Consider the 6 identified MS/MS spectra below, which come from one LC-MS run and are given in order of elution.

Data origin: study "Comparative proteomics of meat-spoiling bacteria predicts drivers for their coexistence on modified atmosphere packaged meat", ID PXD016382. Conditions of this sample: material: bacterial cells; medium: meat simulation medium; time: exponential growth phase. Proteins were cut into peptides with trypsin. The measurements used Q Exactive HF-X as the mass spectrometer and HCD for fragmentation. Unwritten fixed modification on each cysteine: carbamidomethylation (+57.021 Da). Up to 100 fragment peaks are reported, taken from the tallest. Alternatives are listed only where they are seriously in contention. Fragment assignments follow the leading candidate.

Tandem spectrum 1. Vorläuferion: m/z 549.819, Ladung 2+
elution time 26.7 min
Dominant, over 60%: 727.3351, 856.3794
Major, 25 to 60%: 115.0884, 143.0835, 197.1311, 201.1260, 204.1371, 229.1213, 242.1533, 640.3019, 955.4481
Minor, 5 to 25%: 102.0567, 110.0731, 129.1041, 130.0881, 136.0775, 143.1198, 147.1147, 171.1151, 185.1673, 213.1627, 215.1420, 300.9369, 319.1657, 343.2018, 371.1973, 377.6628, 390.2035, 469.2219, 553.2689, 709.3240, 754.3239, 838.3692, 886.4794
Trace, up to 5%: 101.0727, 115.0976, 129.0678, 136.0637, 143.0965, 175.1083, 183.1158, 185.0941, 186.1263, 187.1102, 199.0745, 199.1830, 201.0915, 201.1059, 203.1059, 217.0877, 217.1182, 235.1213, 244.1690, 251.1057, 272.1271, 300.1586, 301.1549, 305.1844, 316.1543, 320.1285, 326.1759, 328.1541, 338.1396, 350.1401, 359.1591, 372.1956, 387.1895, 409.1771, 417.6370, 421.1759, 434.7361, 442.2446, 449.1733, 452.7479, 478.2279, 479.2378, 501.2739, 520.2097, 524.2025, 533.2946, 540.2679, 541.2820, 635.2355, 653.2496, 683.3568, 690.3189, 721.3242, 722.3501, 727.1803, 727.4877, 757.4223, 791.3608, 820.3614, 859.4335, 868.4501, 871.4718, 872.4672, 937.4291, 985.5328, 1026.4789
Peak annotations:
m/z 147.1147: y1 +K
m/z 305.1844: y3 +SA
m/z 442.2446: y4 +H
m/z 757.4223: y7 +TTI
m/z 886.4794: y8 +E
m/z 985.5328: y9 +V
m/z 213.1627: b2 +IV
m/z 129.1041: y1-H2O
m/z 130.0881: y1-NH3
m/z 201.1260: y2-NH3
m/z 868.4501: y8-H2O
m/z 434.7361: y8-H2O^2
m/z 185.1673: a2
m/z 102.0567: immonium E
m/z 110.0731: immonium H
Proposed peptide: IVETTIHSAK, 90%
Formula: C48H83N13O16
Matched intensity: 14%
Residues the ladder does not order: T4-I6, S8-A9

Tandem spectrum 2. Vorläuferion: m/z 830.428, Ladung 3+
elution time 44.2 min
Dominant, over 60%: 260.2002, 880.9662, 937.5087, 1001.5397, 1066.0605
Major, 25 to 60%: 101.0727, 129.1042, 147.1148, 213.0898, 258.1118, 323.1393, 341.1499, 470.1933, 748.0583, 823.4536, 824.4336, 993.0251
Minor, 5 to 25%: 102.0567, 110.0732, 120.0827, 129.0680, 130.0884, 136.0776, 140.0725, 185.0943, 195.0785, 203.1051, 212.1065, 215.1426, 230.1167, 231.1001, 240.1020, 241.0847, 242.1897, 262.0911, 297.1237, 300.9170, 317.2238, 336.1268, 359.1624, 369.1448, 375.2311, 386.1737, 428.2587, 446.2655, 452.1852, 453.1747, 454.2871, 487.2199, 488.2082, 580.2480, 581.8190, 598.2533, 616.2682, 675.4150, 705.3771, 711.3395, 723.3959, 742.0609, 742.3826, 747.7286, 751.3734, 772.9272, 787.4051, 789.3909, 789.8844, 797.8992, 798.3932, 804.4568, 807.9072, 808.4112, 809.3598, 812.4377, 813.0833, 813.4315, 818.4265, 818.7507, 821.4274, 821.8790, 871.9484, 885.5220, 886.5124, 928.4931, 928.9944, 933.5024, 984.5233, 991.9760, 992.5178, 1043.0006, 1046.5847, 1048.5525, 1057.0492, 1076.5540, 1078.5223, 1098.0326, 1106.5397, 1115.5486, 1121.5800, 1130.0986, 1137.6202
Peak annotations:
m/z 147.1148: y1 +K
m/z 260.2002: y2 +L
m/z 375.2311: y3 +D
m/z 446.2655: y4 +A
m/z 675.4150: y6 +TK
m/z 804.4568: y7 +E
m/z 933.5024: y8 +E
m/z 1046.5847: y9 +L
m/z 723.3959: y12^2 +REN
m/z 772.9272: y13^2 +V
m/z 823.4536: y14^2 +T
m/z 880.9662: y15^2 +D
m/z 937.5087: y16^2 +I
m/z 1001.5397: y17^2 +Q
m/z 1066.0605: y18^2 +E
m/z 1130.0986: y19^2 +Q
m/z 231.1001: b2 +ET
m/z 359.1624: b3 +Q
m/z 488.2082: b4 +E
m/z 616.2682: b5 +Q
m/z 1115.5486: b19^2
m/z 129.1042: y1-H2O
m/z 130.0884: y1-NH3
m/z 242.1897: y2-H2O
m/z 428.2587: y4-H2O
m/z 871.9484: y15-H2O^2
m/z 928.4931: y16-H2O^2
m/z 928.9944: y16-NH3^2
m/z 993.0251: y17-NH3^2
m/z 1057.0492: y18-H2O^2
m/z 1121.5800: y19-NH3^2
m/z 213.0898: b2-H2O
m/z 341.1499: b3-H2O
m/z 470.1933: b4-H2O
m/z 598.2533: b5-H2O
m/z 711.3395: b6-H2O
m/z 1106.5397: b19-H2O^2
m/z 102.0567: a1
m/z 203.1051: a2
m/z 824.4336: prec-H2O^3
m/z 212.1065: internal TQ-H2O
m/z 230.1167: internal TQ
m/z 240.1020: internal QE-H2O
m/z 258.1118: internal QE
m/z 386.1737: internal QEQ
m/z 487.2199: internal TQEQ
m/z 101.0727: immonium Q
Proposed peptide: ETQEQIDTVRENLEETKADLK, 99%
Formula: C103H173N29O42
Matched intensity: 67%
Residues the ladder does not order: E1-T2, R10-N12, T16-K17

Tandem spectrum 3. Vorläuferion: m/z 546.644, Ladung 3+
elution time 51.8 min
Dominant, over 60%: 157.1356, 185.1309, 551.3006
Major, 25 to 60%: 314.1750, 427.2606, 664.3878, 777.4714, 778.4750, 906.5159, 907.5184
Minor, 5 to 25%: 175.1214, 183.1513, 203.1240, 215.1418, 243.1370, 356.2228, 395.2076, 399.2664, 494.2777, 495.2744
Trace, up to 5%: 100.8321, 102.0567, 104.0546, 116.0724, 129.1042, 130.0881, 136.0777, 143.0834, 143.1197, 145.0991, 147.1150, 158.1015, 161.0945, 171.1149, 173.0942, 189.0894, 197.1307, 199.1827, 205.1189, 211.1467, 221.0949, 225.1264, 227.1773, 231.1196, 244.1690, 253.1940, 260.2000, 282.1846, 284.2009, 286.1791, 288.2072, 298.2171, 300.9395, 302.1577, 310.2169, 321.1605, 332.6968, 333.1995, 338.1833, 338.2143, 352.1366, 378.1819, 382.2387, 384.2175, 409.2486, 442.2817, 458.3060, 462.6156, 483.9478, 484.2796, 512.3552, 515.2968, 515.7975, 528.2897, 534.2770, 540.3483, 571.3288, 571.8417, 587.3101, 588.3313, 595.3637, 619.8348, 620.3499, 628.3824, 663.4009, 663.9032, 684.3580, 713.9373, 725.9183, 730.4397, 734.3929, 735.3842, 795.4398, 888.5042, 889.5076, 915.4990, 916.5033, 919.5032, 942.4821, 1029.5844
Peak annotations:
m/z 147.1150: y1 +K
m/z 260.2000: y2 +L
m/z 458.3060: y4 +PT
m/z 595.3637: y5 +H
m/z 795.4398: y7 +AE
m/z 942.4821: y8 +M(ox)
m/z 528.2897: y9^2 +L
m/z 620.3499: y11^2 +AL
m/z 483.9478: y13^3 +PL
m/z 189.0894: b2 +ST
m/z 129.1042: y1-H2O
m/z 130.0881: y1-NH3
m/z 161.0945: a2
m/z 102.0567: immonium E
m/z 104.0546: immonium M
m/z 484.2796: y13^3 13C
Proposed peptide: STPLALLM(ox)AEHPTLK, 90%
Formula: C73H124N18O22S
Matched intensity: 5%
Residues the ladder does not order: S1-T2, P3-L4, A5-L6, A9-E10, P12-T13
Probably mixed in: ALELIGVGYR (2+, m/z 545.82): y1 175.1214, b2 185.1309, b3 314.1750, y3 395.2076, b4 427.2606, y4 494.2777, b5 540.3483, y5 551.3006, y6 664.3878, y7 777.4714, y8 906.5159

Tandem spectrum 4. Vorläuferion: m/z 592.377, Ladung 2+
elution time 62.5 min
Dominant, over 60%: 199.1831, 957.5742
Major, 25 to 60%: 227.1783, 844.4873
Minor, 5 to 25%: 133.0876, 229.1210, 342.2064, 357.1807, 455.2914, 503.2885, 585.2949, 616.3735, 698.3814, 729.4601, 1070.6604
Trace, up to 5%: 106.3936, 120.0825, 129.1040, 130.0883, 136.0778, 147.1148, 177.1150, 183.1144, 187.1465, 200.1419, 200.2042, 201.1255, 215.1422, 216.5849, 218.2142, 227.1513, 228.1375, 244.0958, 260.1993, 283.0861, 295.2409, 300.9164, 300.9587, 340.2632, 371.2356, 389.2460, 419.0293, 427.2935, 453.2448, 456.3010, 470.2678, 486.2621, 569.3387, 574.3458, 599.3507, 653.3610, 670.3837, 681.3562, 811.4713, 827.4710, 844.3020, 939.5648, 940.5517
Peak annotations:
m/z 147.1148: y1 +K
m/z 260.1993: y2 +L
m/z 389.2460: y3 +E
m/z 503.2885: y4 +N
m/z 616.3735: y5 +L
m/z 729.4601: y6 +I
m/z 844.4873: y7 +D
m/z 957.5742: y8 +I
m/z 1070.6604: y9 +I
m/z 227.1783: b2 +II
m/z 340.2632: b3 +I
m/z 455.2914: b4 +D
m/z 129.1040: y1-H2O
m/z 130.0883: y1-NH3
m/z 371.2356: y3-H2O
m/z 486.2621: y4-NH3
m/z 599.3507: y5-NH3
m/z 939.5648: y8-H2O
m/z 940.5517: y8-NH3
m/z 199.1831: a2
m/z 427.2935: a4
m/z 200.1419: internal LN-CO
m/z 201.1255: internal ID-CO
m/z 228.1375: internal LN
m/z 229.1210: internal ID
m/z 244.0958: internal NE
m/z 342.2064: internal IID
m/z 357.1807: internal LNE
m/z 470.2678: internal ILNE
Proposed peptide: IIIDILNELK, 99%
Formula: C55H98N12O16
Matched intensity: 85%
Residues the ladder does not order: none

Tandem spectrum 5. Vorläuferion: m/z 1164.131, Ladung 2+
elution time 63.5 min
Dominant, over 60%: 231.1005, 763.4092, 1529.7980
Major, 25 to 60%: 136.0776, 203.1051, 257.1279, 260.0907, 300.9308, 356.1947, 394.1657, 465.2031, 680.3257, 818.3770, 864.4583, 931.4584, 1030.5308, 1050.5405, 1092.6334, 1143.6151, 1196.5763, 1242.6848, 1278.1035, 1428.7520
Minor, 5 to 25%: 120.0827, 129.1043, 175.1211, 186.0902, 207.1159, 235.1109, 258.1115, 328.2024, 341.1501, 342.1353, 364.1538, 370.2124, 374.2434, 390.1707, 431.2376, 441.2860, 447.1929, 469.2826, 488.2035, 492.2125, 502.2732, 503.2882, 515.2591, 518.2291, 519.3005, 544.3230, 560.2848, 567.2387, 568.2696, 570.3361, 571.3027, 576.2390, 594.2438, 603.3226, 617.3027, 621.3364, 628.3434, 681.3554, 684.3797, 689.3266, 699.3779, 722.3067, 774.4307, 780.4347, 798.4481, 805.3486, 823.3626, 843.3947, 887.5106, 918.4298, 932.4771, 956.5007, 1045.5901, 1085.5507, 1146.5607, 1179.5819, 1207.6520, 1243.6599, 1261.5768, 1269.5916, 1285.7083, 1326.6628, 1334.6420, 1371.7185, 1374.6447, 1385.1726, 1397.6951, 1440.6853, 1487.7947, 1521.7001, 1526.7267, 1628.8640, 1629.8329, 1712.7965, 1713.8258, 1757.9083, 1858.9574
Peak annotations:
m/z 175.1211: y1 +R
m/z 560.2848: y5
m/z 689.3266: y6 +E
m/z 818.3770: y7 +E
m/z 931.4584: y8 +I
m/z 1030.5308: y9 +V
m/z 1143.6151: y10 +I
m/z 1242.6848: y11 +V
m/z 1371.7185: y12 +E
m/z 1428.7520: y13 +G
m/z 1529.7980: y14 +T
m/z 1628.8640: y15 +V
m/z 1757.9083: y16 +E
m/z 1858.9574: y17 +T
m/z 186.0902: b2 +GQ
m/z 257.1279: b3 +A
m/z 356.1947: b4 +V
m/z 469.2826: b5 +I
m/z 570.3361: b6 +T
m/z 699.3779: b7 +E
m/z 798.4481: b8 +V
m/z 1085.5507: b11 +TGE
m/z 681.3554: b7-H2O
m/z 780.4347: b8-H2O
m/z 328.2024: a4
m/z 441.2860: a5
Proposed peptide: GQAVITEVTGEVIVIEENAAER, 90%
Formula: C99H167N27O37
Matched intensity: 32%
Residues the ladder does not order: G1-Q2, N18-E21

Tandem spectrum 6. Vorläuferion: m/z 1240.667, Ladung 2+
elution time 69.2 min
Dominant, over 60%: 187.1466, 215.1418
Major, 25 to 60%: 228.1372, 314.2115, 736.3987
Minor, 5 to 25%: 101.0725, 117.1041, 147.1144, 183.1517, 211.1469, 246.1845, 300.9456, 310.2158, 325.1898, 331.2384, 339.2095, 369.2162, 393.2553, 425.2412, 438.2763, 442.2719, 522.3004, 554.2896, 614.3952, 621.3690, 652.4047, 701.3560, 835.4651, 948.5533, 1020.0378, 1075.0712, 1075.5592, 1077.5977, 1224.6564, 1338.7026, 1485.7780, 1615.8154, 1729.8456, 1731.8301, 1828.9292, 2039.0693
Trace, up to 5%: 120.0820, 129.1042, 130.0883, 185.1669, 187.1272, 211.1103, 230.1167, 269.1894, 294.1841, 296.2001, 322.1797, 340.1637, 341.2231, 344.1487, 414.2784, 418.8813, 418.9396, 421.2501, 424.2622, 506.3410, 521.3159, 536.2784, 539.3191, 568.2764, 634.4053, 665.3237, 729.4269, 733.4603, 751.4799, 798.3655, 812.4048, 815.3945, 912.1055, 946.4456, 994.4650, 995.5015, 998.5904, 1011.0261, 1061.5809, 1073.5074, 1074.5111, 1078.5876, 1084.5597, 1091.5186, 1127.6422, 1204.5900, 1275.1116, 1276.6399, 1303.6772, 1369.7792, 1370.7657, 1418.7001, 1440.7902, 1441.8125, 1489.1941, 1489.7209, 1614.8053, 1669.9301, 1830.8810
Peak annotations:
m/z 147.1144: y1 +K
m/z 246.1845: y2 +V
m/z 393.2553: y3 +F
m/z 522.3004: y4 +E
m/z 621.3690: y5 +V
m/z 736.3987: y6 +D
m/z 835.4651: y7 +V
m/z 948.5533: y8 +L
m/z 1077.5977: y9 +E
m/z 1224.6564: y10 +F
m/z 1338.7026: y11 +N
m/z 1485.7780: y12 +F
m/z 1614.8053: y13 +E
m/z 1729.8456: y14 +D
m/z 1828.9292: y15 +V
m/z 2039.0693: y17 +PI
m/z 1020.0378: y17^2
m/z 215.1418: b2 +TI
m/z 314.2115: b3 +V
m/z 442.2719: b4 +Q
m/z 539.3191: b5 +P
m/z 652.4047: b6 +I
m/z 751.4799: b7 +V
m/z 129.1042: y1-H2O
m/z 130.0883: y1-NH3
m/z 1011.0261: y17-H2O^2
m/z 1075.0712: y18-H2O^2
m/z 1075.5592: y18-NH3^2
m/z 296.2001: b3-H2O
m/z 424.2622: b4-H2O
m/z 425.2412: b4-NH3
m/z 521.3159: b5-H2O
m/z 634.4053: b6-H2O
m/z 733.4603: b7-H2O
m/z 187.1466: a2
m/z 414.2784: a4
m/z 183.1517: internal PI-CO
m/z 211.1469: internal PI
m/z 228.1372: internal VQ
m/z 310.2158: internal PIV
m/z 325.1898: internal VQP
m/z 339.2095: internal QPI
m/z 341.2231: internal IVQ
m/z 344.1487: internal VDE
m/z 438.2763: internal IVQP
m/z 554.2896: internal PIVDE
m/z 701.3560: internal PIVDEF
m/z 101.0725: immonium Q
m/z 120.0820: immonium F
m/z 1615.8154: y13 13C
Proposed peptide: TIVQPIVDEFNFELVDVEFVK, 99%
Formula: C117H178N24O35
Matched intensity: 76%
Residues the ladder does not order: T1-I2